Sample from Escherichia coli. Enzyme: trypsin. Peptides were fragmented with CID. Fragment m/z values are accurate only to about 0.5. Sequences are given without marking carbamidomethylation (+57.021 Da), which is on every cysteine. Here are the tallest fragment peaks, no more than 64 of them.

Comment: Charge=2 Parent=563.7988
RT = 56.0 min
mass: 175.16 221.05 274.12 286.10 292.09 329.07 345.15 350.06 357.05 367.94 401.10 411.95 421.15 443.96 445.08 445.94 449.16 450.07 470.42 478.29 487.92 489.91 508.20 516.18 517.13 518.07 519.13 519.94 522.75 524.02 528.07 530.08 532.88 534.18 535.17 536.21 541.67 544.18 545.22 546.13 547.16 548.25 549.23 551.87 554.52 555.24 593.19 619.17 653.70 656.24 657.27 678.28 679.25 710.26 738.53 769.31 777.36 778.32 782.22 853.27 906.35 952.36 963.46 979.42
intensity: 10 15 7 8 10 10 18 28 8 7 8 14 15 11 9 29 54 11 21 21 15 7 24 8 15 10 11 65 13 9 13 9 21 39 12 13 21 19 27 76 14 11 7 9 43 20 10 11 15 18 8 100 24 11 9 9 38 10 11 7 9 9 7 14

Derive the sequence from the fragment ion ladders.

Taking the precursor at m/z 563.7988 with its charge of 2+, we get a neutral mass of 1125.583 Da.

y series, reading in from the C-terminus, initial value water plus a proton (19.018):
y1 175.16: +156.14 = R
y2 274.12: +98.96 = V
y3 345.15: +71.03 = A
y4 508.20: +163.05 = Y
y6 678.28: +170.08 = a mass that would fit A + V, or G + L/I
y7 777.36: +99.08 = V
y8 906.35: +128.99 = E
y9 963.46: +57.11 = G
What is left from the last y ion to MH+: 163.13 = Y

b series, read from the N-terminus, starting from a proton (1.007):
b2 221.05: +220.04 = a mass that would fit G + Y
b3 350.06: +129.01 = E
b4 449.16: +99.10 = V
b6 619.17: +170.01 = a mass that would fit A + V, or G + L/I
b7 782.22: +163.05 = Y
b8 853.27: +71.05 = A
b9 952.36: +99.09 = V
How far from the last b ion to MH+ minus water? 156.22 = R

From these steps alone: YGEV{170.01}YAVR.

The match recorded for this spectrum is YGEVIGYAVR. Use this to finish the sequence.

170.01: IG, 170.106 by calculation
Calculated mass 1125.582 Da; observed 1125.583 Da.

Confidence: near certain, 99%
Peak identities:
| m/z | ion |
|---|---|
| 175.16 | y1 +R |
| 274.12 | y2 +V |
| 345.15 | y3 +A |
| 508.20 | y4 +Y |
| 678.28 | y6 +IG |
| 777.36 | y7 +V |
| 906.35 | y8 +E |
| 963.46 | y9 +G |
| 221.05 | b2 +YG |
| 350.06 | b3 +E |
| 449.16 | b4 +V |
| 619.17 | b6 +IG |
| 782.22 | b7 +Y |
| 853.27 | b8 +A |
| 952.36 | b9 +V |
| 544.18 | b5-H2O |
| 421.15 | a4 |
| 554.52 | parent-H2O^2 |
| 450.07 | b4 iso1 |
| 679.25 | y6 iso1 |
| 778.32 | y7 iso1 |